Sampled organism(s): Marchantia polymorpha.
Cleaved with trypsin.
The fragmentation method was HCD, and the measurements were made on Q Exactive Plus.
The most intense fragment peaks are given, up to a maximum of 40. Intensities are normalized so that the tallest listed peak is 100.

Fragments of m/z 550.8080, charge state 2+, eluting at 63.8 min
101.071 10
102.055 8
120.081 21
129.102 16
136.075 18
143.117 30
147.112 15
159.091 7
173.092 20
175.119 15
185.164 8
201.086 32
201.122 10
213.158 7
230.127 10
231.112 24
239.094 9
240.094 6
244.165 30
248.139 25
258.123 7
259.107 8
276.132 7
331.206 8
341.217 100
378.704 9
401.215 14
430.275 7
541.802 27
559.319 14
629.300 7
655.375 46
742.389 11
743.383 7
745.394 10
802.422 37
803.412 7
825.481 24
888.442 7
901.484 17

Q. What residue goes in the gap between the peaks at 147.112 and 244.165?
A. The observed gap, 97.053, agrees with the residue mass of proline (P), 97.053.

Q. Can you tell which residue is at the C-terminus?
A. Lysine (K).

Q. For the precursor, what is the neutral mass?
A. The calculation (m/z − 1.00728) × 2 returns 1099.601 Da.

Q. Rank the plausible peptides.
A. QFGIGGSLPPK - secure

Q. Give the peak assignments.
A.
* 341.22 = y3
* 655.38 = y7
* 244.17 = y2
* 541.80 = prec-H2O++
* 248.14 = a2
* 825.48 = y9
* 120.08 = imm F
* 129.10 = y1-H2O
* 147.11 = y1
* 742.39 = b8-H2O
* 101.07 = a1
* 201.12 = int SL
* 259.11 = b2-NH3
* 258.12 = b2-H2O
* 629.30 = b7-H2O
* 276.13 = b2

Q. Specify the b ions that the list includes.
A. b2.

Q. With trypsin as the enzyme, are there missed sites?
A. No site was missed.